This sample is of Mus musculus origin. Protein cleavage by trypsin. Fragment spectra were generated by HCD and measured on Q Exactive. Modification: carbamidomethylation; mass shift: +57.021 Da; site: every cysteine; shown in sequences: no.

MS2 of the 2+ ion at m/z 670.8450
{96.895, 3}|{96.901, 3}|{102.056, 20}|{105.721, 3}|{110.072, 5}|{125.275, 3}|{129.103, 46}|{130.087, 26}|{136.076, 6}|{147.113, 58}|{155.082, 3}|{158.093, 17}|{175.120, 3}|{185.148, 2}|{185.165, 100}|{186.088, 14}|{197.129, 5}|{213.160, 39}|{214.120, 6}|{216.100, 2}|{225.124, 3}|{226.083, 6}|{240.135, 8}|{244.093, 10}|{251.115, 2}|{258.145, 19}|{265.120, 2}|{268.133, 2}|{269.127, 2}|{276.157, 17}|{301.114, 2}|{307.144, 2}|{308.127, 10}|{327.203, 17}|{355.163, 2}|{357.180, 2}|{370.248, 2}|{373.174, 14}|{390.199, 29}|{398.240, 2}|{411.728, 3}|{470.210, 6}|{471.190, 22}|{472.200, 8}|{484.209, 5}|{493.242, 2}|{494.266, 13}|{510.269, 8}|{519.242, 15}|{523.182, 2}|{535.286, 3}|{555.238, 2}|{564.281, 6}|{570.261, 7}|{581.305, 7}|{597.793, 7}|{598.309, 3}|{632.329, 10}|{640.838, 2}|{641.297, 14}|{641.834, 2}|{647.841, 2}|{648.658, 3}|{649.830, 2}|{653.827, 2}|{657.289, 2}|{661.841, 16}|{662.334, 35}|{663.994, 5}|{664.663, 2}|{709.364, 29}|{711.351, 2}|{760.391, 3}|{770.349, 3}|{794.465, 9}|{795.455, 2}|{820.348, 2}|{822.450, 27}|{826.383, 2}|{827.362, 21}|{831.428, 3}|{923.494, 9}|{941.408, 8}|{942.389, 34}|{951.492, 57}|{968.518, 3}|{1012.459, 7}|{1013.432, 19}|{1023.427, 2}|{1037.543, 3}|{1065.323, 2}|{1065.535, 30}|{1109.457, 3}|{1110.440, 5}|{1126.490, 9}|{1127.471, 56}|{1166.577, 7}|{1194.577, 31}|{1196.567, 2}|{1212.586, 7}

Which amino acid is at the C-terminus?
K, that is, lysine.

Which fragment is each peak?
y1 (147.113), b8 (951.492), y1-H2O (129.103), precursor-NH3^2+ (662.334), b10 (1194.577), b9 (1065.535), b6 (709.364), y3 (390.199), b7 (822.450), y1-NH3 (130.087), Imm-E (102.056), y2-H2O (258.145), y2 (276.157), precursor-H2O^2+ (661.841), y4 (519.242), y3-NH3 (373.174), y8^2+ (494.266), internal-EN (244.093), y5 (632.329), a8 (923.494), b4 (510.269), a10 (1166.577), b10^2+ (597.793), b5 (581.305), b5-NH3 (564.281), internal-EN-H2O (226.083), a2 (197.129), y7 (831.428), y6 (760.391), b7^2+ (411.728), b2 (225.124), a9 (1037.543), internal-EN-CO (216.100), internal-LEN (357.180), b4-NH3 (493.242)

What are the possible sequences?
[-17.0265]-QLERAQLENEK
Match probability: 0.99

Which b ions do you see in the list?
b2, b4, b5, b6, b7, b8, b9 and b10.

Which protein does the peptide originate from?
Radixin (Rdx, P26043), residues 317 to 327.

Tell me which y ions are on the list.
y1, y2, y3, y4, y5, y6, y7 and y8.

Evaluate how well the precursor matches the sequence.
theoretical_mz=670.8439; error=+1.7 ppm.